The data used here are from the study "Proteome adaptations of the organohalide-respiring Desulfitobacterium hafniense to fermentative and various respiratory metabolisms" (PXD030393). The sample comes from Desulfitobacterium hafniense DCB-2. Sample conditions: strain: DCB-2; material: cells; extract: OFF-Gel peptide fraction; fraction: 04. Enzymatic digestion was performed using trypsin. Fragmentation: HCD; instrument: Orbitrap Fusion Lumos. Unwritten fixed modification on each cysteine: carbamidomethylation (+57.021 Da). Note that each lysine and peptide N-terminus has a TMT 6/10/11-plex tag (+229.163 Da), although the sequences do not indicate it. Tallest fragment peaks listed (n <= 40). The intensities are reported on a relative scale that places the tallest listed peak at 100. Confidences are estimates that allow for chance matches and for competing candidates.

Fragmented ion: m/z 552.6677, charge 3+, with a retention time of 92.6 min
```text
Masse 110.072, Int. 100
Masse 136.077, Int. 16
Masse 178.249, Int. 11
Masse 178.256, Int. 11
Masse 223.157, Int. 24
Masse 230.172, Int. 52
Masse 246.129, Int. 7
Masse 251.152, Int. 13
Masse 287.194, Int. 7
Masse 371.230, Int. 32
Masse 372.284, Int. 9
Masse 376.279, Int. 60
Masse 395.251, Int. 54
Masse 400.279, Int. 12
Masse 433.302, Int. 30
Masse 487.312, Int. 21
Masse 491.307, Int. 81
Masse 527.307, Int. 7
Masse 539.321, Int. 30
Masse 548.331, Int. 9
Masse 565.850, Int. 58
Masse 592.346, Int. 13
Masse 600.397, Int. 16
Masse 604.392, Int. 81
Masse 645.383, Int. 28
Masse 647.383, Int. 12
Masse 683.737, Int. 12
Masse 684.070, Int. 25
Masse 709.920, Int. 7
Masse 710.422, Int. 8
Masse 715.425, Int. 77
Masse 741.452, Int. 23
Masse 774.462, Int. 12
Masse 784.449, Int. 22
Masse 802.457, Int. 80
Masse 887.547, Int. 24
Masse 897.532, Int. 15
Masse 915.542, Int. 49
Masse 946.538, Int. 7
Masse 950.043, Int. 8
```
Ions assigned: {"immonium H": 110.072, "int. LH-CO": 223.157, "whole tag": 230.172, "int. LH": 251.152, "b1": 287.194, "y4^2": 371.230, "a2": 372.284, "y1": 376.279, "b2": 400.279, "b3": 487.312, "y2": 491.307, "b4": 600.397, "y3": 604.392, "b5": 715.425, "y4": 741.452, "a6": 774.462, "b6-H2O": 784.449, "b6": 802.457, "a7": 887.547, "b7-H2O": 897.532, "b7": 915.542}
Match: GISLDSLHIDK
Confidence in the match: 99%
Modifications: only the fixed ones | Elemental formula: C68[13C]8H128N16[15N]2O22 | Theoretical neutral mass: 1654.9660 Da | Error: +9.2 ppm | Intensity explained: 70% | Bonds covered: 10 of 10 | From protein: Radical SAM domain protein (Dhaf_3350, B8G2L8) | Organism: Desulfitobacterium hafniense | Residues the ladder does not order: none